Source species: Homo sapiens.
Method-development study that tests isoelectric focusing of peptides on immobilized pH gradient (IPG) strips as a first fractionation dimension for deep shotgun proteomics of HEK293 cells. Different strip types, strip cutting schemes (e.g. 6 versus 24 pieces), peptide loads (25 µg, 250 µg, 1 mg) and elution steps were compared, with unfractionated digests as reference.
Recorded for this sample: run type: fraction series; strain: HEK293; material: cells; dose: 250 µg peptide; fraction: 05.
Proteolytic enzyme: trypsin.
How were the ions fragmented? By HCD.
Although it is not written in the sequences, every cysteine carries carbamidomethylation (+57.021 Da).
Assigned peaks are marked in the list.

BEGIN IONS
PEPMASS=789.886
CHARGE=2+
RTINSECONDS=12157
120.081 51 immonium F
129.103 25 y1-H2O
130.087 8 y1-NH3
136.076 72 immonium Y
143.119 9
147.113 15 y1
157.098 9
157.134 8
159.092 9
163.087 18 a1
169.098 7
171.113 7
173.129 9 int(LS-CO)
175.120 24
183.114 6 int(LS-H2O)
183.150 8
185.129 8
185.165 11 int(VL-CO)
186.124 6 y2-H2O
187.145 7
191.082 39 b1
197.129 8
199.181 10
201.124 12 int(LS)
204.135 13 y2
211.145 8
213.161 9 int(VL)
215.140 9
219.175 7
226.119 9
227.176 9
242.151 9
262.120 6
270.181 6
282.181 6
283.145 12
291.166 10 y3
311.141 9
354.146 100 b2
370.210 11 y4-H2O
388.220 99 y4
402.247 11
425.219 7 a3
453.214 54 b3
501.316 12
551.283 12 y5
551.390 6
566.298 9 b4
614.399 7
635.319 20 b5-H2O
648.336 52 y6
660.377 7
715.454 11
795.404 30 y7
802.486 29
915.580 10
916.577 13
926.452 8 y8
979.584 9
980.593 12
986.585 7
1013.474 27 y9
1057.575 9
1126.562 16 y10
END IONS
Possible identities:
1. (+43.01)-FYVLSMFPYPSGK (confidence 0.99)
Mods: carbamylation on the N-terminus; Intensity explained: 68%; Bonds covered: 12 of 12; From protein: Leucine--tRNA ligase, mitochondrial (LARS2, Q15031); Protein positions: 84-96; Organism: Homo sapiens; Residues the ladder does not order: none